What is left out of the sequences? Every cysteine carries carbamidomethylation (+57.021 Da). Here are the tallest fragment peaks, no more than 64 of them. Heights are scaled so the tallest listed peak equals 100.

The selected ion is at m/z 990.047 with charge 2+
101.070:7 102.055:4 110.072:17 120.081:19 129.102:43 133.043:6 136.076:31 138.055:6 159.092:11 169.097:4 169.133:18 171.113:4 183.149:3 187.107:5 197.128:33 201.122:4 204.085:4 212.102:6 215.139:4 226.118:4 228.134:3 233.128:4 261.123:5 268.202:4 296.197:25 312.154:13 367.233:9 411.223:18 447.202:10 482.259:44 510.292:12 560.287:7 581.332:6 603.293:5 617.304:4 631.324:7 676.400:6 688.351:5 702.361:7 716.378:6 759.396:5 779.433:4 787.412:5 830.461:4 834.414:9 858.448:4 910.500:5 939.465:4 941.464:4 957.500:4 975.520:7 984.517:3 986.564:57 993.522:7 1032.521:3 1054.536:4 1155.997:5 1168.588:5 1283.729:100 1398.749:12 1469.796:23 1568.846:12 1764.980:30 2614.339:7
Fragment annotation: y_6 676.400, y_9 +PNV 986.564, y_12 +PTV 1283.729, y_13 +D 1398.749, y_14 +A 1469.796, y_15 +V 1568.846, y_17 +PV 1764.980, b_3 +DVP 312.154, b_4 +V 411.223, b_5 +V 510.292, b_6 +A 581.332, b_10 993.522, y_2-H2O 201.122, b_10-H2O 975.520, a_2 187.107, internal VP-CO 169.133, internal VA 171.113, internal VP 197.128, internal PN 212.102, internal VPV 296.197, internal PVVA 367.233, internal PVVAD 482.259
Top hit: DVPVVADPTVPNVTVTRLS
Confidence in the match: 90%
Formula: C87H147N23O29
Monoisotopic mass: 1978.0735 Da
Share of listed intensity explained: 60%
Bond coverage: 8 of 18
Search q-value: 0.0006
Protein match: Rho GDP-dissociation inhibitor 2 (Arhgdib, Q61599)
Residues: 54-72

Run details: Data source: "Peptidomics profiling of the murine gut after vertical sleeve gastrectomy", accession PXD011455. The sample was taken from Mus musculus. The sample: extract: 80% acetonitrile supernatant, HLB solid phase extraction, reduced and alkylated peptides. Protease treatment was omitted before the peptides were measured. Run on Q Exactive.